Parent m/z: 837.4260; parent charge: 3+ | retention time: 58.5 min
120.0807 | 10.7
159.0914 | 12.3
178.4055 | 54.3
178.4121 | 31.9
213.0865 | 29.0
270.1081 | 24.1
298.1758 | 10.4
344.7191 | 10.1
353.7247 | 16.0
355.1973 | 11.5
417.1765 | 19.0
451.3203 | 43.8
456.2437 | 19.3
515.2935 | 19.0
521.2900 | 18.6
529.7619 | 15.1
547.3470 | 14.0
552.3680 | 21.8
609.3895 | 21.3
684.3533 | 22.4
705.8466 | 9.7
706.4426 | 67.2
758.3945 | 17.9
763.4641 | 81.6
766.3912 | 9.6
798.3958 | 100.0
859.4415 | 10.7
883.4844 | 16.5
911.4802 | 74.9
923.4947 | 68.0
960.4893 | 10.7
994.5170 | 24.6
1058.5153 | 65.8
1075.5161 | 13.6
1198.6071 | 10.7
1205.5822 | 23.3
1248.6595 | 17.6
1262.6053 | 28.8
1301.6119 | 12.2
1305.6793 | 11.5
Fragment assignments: {"immonium F": 120.0807, "internal PD": 213.0865, "internal GPD": 270.1081, "y4-H2O++": 344.7191, "y4++": 353.7247, "internal FGPD": 417.1765, "y1+": 451.3203, "b2+": 521.2900, "y2+": 552.3680, "y3+": 609.3895, "b3+": 684.3533, "y4+": 706.4426, "y5+": 763.4641, "b4+": 798.3958, "a5+": 883.4844, "b5+": 911.4802, "y6+": 923.4947, "b6-CH4SO+": 994.5170, "b6+": 1058.5153, "b8-CH4SO+": 1198.6071, "b7+": 1205.5822, "y9+": 1248.6595, "b8+": 1262.6053, "y10+": 1305.6793}
Possible sequences:
#1 [+304.2071]-SEYNIM[+15.9949]FGPDIC[+57.0215]GPGTK[+304.2071] | almost certain
Formula: C98[13C]14H174N22[15N]4O34S2; Bond coverage: 13 of 16; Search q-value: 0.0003; Source protein: Calreticulin (CALR, P27797); Observed mass: 2509.256 Da; Specificity: one end was not made by the enzyme; Order taken from the database: S1-E2, P9-I11

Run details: Origin (species): Homo sapiens. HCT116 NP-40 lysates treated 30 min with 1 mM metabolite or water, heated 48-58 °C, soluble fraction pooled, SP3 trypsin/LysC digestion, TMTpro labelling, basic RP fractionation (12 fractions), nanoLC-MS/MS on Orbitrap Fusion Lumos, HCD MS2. Conditions of this sample: strain: HCT116; material: cell lysate; extract: soluble fraction after 48-58 °C heat gradient; multiplexed treatments: water control, O-acetyl-ADP-ribose, ADP-ribose, nicotinamide, NAD, AMP (1 mM each). Proteolytic enzyme: trypsin. The fragmentation method was HCD, and the measurements were made on Orbitrap Fusion Lumos.